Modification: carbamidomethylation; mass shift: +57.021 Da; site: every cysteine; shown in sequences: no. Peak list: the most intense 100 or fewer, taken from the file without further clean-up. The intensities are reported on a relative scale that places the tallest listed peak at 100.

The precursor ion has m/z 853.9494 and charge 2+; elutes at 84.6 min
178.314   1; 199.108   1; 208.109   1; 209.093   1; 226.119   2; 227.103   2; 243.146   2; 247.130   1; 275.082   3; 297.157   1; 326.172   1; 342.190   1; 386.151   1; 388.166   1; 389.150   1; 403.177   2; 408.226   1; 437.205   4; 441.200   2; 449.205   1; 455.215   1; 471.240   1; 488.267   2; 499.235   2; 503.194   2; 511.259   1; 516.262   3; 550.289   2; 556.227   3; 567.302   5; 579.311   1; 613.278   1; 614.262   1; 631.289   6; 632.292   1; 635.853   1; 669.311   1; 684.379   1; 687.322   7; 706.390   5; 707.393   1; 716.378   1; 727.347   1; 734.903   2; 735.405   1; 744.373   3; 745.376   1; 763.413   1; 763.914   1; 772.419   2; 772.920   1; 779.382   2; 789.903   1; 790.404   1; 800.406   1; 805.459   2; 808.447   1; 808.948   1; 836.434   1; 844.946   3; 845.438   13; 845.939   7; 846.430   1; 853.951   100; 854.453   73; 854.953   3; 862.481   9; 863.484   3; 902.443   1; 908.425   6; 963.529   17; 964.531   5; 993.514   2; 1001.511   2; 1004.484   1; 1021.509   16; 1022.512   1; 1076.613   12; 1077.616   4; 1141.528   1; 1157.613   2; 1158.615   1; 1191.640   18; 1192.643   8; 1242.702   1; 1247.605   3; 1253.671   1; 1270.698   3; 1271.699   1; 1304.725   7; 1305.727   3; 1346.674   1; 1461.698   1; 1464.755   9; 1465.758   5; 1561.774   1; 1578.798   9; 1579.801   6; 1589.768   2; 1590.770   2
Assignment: KNCIDITGVRLPTGY
Probability: 99%
Modified residues: only the fixed ones
Calculated monoisotopic mass: 1705.8821 Da
Mass error: +1.2 ppm
Bonds covered: 14 of 14
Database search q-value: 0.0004
Protein: Vesicular integral-membrane protein VIP36 (LMAN2, Q12907)
Protein positions: 237-251
Order not fixed by the main ion series: none
Assignments: p++ (853.95) | p++ isotope (854.45) | y11 (1191.64) | y9 (963.53) | p-NH3++ (845.44) | y10 (1076.61) | y8 (862.48) | y13 (1464.76) | y14 (1578.80) | y11 isotope (1192.64) | p-NH3++ isotope (845.94) | y12 (1304.73) | b5 (631.29) | y14 isotope (1579.80) | y9 isotope (964.53) | y13 isotope (1465.76) | y6 (706.39) | y10 isotope (1077.62) | y4 (437.21) | b6 (744.37) | y12 isotope (1305.73) | p-H2O++ (844.95) | b11 (1270.70) | y8 isotope (863.48) | b4 (516.26) | internal NC (275.08) | p++ 2nd isotope (854.95) | b2-NH3 (226.12) | b2 (243.15) | b13++ (734.90) | b3 (403.18) | b9 (1001.51) | b10 (1157.61) | a4 (488.27) | y5 (550.29) | y7 (805.46) | internal NCID (503.19) | b4-NH3 (499.24) | b5-NH3 (614.26) | b14++ (763.41) | internal NCI (388.17) | b3-NH3 (386.15) | internal PT (199.11) | b11 isotope (1271.70) | y6 isotope (707.39) | a6 (716.38) | y14++ (789.90) | b11-NH3 (1253.67) | a11 (1242.70) | b13++ isotope (735.41) | b5 isotope (632.29) | b14++ isotope (763.91) | b11++ (635.85) | b6-NH3 (727.35) | internal CID (389.15) | b6 isotope (745.38) | y14-NH3 (1561.77) | b10++ (579.31) | b5-H2O (613.28) | b8 (902.44) | b10 isotope (1158.62) | b12++ (684.38) | y14++ isotope (790.40)

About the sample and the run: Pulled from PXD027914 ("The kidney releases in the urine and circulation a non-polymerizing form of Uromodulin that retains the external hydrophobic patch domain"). Organism of origin: Homo sapiens. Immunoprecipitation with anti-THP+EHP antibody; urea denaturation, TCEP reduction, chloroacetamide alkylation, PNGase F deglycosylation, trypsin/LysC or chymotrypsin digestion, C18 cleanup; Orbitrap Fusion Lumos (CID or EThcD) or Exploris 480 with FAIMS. Recorded for this sample: method: Orbitrap Fusion Lumos, chymotrypsin digest, EThcD. The proteins underwent chymotrypsin digestion. The fragmentation method was HCD.